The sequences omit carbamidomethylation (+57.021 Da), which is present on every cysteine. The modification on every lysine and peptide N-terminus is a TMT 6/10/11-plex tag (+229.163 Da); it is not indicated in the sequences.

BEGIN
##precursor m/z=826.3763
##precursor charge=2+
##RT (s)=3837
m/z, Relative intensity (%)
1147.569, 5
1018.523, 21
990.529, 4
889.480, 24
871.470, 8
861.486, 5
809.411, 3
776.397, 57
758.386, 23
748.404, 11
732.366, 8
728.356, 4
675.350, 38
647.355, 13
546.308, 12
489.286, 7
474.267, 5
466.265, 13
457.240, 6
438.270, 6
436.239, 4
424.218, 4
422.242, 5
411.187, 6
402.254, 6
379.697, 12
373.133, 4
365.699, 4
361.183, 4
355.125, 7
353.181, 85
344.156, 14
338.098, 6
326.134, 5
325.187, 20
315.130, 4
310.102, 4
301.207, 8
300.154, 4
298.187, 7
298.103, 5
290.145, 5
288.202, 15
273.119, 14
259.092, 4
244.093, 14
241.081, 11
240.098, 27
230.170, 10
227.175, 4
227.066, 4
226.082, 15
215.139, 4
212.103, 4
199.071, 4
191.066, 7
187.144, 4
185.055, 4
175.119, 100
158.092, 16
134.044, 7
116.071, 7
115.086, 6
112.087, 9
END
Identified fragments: 134.04 = y(1); 191.07 = y(2); 230.17 = intact tag; 244.09 = y(3)-H2O; 301.21 = b(1); 315.13 = NEA internal; 373.13 = y(4)-H2O; 402.25 = b(2); 489.29 = b(3); 546.31 = b(4); 647.36 = a(5); 675.35 = b(5); 748.40 = a(6); 758.39 = b(6)-H2O; 776.40 = b(6); 861.49 = a(7); 871.47 = b(7)-H2O; 889.48 = b(7); 990.53 = a(8); 1018.52 = b(8); 1147.57 = b(9)
Putative peptide: ATSGETLEENEAGD [99%]
Calculated monoisotopic mass: 1650.7423 Da | Share of listed intensity explained: 37% | Species: Homo sapiens | Observed mass: 1650.738 Da | Termini: one end was not made by the enzyme | Residues the ladder does not order: N10-A12

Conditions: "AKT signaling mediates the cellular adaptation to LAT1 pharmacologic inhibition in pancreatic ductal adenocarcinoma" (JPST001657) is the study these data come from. The sample was obtained from Homo sapiens. Sample conditions: strain: MIA PaCa-2; material: cells. Proteolysis was carried out with trypsin. What were the spectra measured on? Q Exactive.